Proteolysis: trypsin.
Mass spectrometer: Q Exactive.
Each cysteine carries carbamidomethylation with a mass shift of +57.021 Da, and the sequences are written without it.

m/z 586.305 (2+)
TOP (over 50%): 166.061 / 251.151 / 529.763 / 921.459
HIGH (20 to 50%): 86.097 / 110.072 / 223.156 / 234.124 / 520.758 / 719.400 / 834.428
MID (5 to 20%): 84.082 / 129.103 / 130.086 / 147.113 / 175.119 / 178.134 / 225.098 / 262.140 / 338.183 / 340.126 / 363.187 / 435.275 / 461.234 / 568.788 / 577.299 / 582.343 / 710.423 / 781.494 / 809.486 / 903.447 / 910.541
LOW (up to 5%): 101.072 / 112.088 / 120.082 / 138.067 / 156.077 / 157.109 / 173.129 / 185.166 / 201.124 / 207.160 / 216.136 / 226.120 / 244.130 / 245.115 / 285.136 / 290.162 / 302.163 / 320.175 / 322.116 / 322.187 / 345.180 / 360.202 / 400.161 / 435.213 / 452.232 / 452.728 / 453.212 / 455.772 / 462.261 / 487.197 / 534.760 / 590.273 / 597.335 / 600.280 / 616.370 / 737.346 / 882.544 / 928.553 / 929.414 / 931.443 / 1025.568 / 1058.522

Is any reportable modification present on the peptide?
No modifications to list.

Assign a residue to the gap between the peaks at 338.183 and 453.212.
They sit 115.029 apart, and that matches aspartate (D) (residue mass 115.027).

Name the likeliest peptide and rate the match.
1. IHSDHFIFR 99%

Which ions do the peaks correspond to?
y1	175.12
y2	322.19
y3	435.28
y4	582.34
y5	719.40
y5^2	360.20
y6	834.43
y7	921.46
y7^2	461.23
y8	1058.52
y8^2	529.76
b2	251.15
b3	338.18
b4	453.21
b5	590.27
b6	737.35
y1-H2O	157.11
y7-H2O	903.45
y7-H2O^2	452.23
y8-H2O^2	520.76
b3-H2O	320.18
a2	223.16
prec-H2O^2	577.30
int HS	225.10
int HF	285.14
int HSD-H2O	322.12
int HSD	340.13
int DHF	400.16
int SDHF	487.20
Imm-L/I	86.10
Imm-H	110.07
Imm-R-NH3	112.09
Imm-F	120.08
y7-H2O^2+i	452.73

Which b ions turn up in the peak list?
b2, b3, b4, b5 and b6.

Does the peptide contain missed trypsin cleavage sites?
None.

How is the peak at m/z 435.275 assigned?
The peak at m/z 435.275 is y3: the last 3 residues (IFR), charge 1+.

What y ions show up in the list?
y1, y2, y3, y4, y5, y6, y7 and y8.